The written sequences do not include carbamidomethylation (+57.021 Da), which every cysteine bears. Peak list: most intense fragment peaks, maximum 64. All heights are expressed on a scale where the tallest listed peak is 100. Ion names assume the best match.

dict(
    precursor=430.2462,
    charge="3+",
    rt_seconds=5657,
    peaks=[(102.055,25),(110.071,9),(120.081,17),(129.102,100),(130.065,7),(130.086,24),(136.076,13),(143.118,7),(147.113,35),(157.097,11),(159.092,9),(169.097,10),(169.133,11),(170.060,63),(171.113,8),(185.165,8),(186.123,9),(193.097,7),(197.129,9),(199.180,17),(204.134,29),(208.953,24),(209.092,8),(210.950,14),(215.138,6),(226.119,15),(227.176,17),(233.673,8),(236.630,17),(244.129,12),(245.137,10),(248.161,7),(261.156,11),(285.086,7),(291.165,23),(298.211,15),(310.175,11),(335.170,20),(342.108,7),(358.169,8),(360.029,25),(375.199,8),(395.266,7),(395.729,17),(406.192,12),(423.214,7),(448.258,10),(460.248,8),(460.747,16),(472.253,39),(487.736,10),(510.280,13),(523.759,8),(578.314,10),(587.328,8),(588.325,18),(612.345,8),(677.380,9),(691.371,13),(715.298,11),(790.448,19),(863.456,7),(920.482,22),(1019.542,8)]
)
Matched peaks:
147.113,y1
578.314,y5
677.380,y6
863.456,y7
920.482,y8
460.747,y8++
1019.542,y9
510.280,y9++
588.325,y11++
171.113,b2
612.345,b6
129.102,y1-H2O
130.086,y1-NH3
159.092,y3-H2O++
143.118,a2
Match: IGVVGWVKN[Deamidated]TSK, very likely
Mods: deamidation on N9
Intensity explained: 30%
Taxon: Homo sapiens

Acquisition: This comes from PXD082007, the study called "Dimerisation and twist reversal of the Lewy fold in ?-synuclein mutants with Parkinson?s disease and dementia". Source organism: Homo sapiens. Conditions of this sample: material: brain; extract: sarkosyl-insoluble fraction; clinical group: Parkinson's disease; method: label-free LC-MS/MS, Q Exactive Plus. Proteolytic enzyme: trypsin. Method used for fragmentation: HCD.